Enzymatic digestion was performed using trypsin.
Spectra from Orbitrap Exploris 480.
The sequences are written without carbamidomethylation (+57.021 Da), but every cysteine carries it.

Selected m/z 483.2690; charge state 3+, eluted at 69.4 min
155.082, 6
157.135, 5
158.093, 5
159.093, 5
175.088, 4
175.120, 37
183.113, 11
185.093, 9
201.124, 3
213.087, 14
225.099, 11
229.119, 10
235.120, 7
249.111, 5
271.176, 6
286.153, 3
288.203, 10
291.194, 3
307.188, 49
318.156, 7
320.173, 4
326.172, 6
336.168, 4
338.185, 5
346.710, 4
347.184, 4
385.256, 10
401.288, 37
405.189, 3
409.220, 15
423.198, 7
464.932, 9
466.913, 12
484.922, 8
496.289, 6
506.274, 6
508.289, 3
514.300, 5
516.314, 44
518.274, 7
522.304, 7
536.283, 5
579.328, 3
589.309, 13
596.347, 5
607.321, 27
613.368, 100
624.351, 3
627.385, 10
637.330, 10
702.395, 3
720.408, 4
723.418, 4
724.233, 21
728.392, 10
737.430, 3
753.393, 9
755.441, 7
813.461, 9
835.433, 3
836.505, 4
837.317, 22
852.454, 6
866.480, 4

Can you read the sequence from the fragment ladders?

The precursor appears at m/z 483.2690 with charge 3+; its neutral mass is 1446.785 Da.

y ions, from the C-terminus, starting at water plus a proton (19.018):
y1 175.120: +156.102 = R
y2 288.203: +113.083 = L/I
y3 401.288: +113.085 = L/I
y4 516.314: +115.026 = D
y5 613.368: +97.054 = P
y6 728.392: +115.024 = D
From the end of the y ladder to the whole peptide (MH+): 719.40 = a gap, not read here

b series, N-terminal end first, starting from the mass of a proton (1.007):
b? 336.168: +335.161 = a gap, not read here
b? 423.198: +87.030 = S
b? 536.283: +113.085 = L/I
b? 607.321: +71.038 = A
b? 720.408: +113.087 = L/I
b? 835.433: +115.025 = D

The steps fix [335.161 Da]SLALDPDLLR, where a mass stands for residues that they leave open. Leu and Ile weigh the same, so both are written L.

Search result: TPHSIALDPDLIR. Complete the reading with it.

335.161 Da is TPH, whose residues add up to 335.159.
Calculated mass 1446.783 Da; observed 1446.785 Da.

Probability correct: 99%
Annotated peaks: 175.120 = y1+, 288.203 = y2+, 401.288 = y3+, 516.314 = y4+, 613.368 = y5+, 307.188 = y5++, 728.392 = y6+, 336.168 = b3+, 423.198 = b4+, 536.283 = b5+, 607.321 = b6+, 720.408 = b7+, 835.433 = b8+, 158.093 = y1-NH3+, 271.176 = y2-NH3+, 596.347 = y5-NH3+, 318.156 = b3-H2O+, 405.189 = b4-H2O+, 518.274 = b5-H2O+, 589.309 = b6-H2O+, 702.395 = b7-H2O+, 508.289 = a5+, 579.328 = a6+, 183.113 = int SI-H2O, 185.093 = int DP-CO, 201.124 = int SI, 213.087 = int DP, 225.099 = int HS, 229.119 = int LD, 235.120 = int PH, 320.173 = int HSI-H2O, 326.172 = int LDP, 338.185 = int HSI, 409.220 = int HSIA, 506.274 = int PHSIA